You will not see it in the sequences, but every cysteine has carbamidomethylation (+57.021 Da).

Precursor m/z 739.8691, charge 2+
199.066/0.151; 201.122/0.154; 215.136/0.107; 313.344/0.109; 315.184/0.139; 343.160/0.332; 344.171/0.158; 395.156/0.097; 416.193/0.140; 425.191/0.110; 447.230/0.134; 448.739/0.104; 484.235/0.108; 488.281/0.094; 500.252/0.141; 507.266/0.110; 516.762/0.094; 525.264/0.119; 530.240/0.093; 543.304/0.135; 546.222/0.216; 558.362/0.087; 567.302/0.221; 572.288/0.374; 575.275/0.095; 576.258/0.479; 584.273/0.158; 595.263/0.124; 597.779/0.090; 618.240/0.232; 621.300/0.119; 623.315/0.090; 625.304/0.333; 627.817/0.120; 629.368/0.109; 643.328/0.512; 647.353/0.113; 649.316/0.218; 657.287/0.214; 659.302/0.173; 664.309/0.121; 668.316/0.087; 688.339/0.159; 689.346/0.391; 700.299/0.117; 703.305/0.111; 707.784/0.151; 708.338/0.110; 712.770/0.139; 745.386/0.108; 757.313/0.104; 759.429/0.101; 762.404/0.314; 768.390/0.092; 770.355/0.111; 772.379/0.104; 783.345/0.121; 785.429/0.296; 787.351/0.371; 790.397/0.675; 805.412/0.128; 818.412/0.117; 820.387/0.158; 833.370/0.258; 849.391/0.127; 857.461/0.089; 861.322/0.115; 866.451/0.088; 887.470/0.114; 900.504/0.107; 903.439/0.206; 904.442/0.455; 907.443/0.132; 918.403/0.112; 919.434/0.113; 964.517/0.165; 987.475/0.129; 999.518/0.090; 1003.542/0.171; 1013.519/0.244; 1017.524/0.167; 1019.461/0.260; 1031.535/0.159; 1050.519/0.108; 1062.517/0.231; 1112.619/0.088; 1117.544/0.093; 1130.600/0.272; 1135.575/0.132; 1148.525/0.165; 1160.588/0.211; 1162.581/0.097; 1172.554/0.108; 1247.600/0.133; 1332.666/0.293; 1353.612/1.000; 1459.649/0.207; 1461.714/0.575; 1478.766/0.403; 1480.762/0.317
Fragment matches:
- 576.258: y5
- 689.346: y6 +L
- 907.443: y8 +AF
- 572.288: b5
- 643.328: b6 +A
- 790.397: b7 +F
- 1031.535: b9 +LQ
- 1130.600: b10 +V
- 818.412: y7-H2O
- 772.379: b7-H2O
- 1013.519: b9-H2O
- 1003.542: a9
Best hit: IITEDAFLQVDQS 0.99
Modified residues: none; Calculated mass: 1477.7300 Da; Cleavages seen: 6 of 12; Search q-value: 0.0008; Protein: Plasma membrane ATPase (PDIGIT_LOCUS4206, A0A9W4U9A9); Measured neutral mass: 1477.724 Da; Peptide ends: one end was not made by the enzyme

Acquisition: The sample analysed here came from Periconia digitata. Protease used: trypsin. MS used: timsTOF Pro.